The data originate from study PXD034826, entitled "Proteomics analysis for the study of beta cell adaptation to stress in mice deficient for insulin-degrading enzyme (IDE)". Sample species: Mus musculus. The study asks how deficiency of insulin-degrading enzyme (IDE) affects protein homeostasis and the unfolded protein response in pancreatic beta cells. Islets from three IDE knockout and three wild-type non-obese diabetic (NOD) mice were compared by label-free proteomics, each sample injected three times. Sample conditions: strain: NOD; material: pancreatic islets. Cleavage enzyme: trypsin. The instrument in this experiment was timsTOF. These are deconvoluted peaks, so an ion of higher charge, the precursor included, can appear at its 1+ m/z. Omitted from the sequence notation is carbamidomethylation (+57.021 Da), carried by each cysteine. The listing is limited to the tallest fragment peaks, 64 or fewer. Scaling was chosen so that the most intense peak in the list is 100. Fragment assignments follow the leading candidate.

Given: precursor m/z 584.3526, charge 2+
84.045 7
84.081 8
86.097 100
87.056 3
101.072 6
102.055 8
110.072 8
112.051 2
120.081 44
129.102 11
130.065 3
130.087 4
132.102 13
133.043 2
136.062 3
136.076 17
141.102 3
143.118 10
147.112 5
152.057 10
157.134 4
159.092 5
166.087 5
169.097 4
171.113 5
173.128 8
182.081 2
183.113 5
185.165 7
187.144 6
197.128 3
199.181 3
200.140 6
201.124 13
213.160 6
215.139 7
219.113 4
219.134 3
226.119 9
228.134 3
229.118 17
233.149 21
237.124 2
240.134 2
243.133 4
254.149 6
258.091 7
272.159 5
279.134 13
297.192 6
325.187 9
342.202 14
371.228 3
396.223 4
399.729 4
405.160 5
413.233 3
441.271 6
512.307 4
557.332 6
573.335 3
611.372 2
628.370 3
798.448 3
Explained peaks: y1 (132.102); y2 (233.149); y6 (557.332); y7 (628.370); b2 (229.118); b3 (342.202); b4 (441.271); b6 (611.372); y2-H2O (215.139); y4-H2O (371.228); a2 (201.124); int PAG (226.119); int AGV (228.134); int APA (240.134); int PAGV (325.187); imm E-H2O (84.045); imm L/I (86.097); imm E (102.055)
Peptide: VELVVAPAGVTL
Estimated confidence: 0.99
Other contenders: none close
Modifications: none
Error: -0.4 ppm
Share of listed intensity explained: 46%
Backbone bonds with an ion: 7 of 11
From protein: Inosine-5'-monophosphate dehydrogenase 1 (Impdh1, P50096)
Taxon: Mus musculus
Cleavage: one end was not made by the enzyme